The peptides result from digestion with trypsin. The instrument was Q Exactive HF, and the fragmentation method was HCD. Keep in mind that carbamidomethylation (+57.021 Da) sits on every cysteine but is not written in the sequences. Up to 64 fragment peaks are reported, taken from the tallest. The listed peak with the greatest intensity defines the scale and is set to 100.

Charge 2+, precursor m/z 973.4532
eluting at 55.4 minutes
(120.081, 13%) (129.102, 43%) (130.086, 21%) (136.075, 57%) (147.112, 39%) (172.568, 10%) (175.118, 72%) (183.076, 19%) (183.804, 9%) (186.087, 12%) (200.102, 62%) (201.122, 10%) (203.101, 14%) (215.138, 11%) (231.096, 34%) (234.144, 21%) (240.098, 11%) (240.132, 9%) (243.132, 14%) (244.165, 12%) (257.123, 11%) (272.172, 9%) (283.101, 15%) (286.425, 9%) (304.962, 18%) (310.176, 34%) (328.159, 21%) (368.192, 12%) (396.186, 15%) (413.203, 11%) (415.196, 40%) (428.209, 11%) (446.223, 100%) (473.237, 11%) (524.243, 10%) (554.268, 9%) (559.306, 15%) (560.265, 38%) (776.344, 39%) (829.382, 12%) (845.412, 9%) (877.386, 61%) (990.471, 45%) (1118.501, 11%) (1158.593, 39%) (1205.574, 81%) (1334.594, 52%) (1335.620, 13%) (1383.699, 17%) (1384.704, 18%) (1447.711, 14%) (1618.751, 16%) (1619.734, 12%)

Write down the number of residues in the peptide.
Number of residues: 17.

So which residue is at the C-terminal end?
The residue is lysine (K).

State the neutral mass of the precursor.
Neutral mass: 1944.892 Da; formula: (m/z − 1.00728) × 2.

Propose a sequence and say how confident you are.
AQQGNLESQLTSESYYK (0.99)

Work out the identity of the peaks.
129.10 y1-H2O | 130.09 y1-NH3 | 136.08 Y immonium | 147.11 y1 | 183.08 b2-NH3 | 186.09 int(QG) | 200.10 b2 | 215.14 int(LT) | 243.13 int(LE) | 257.12 int(QQ) | 310.18 y2 | 328.16 b3 | 473.24 y3 | 560.27 y4 | 776.34 y6 | 877.39 y7 | 990.47 y8 | 1205.57 y10 | 1334.59 y11 | 1447.71 y12 | 1618.75 y14 | 1619.73 b15-NH3

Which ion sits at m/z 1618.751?
Ion y14 is the peak at m/z 1618.751: the last 14 residues (GNLESQLTSESYYK), charge 1+.

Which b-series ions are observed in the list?
b2 and b3.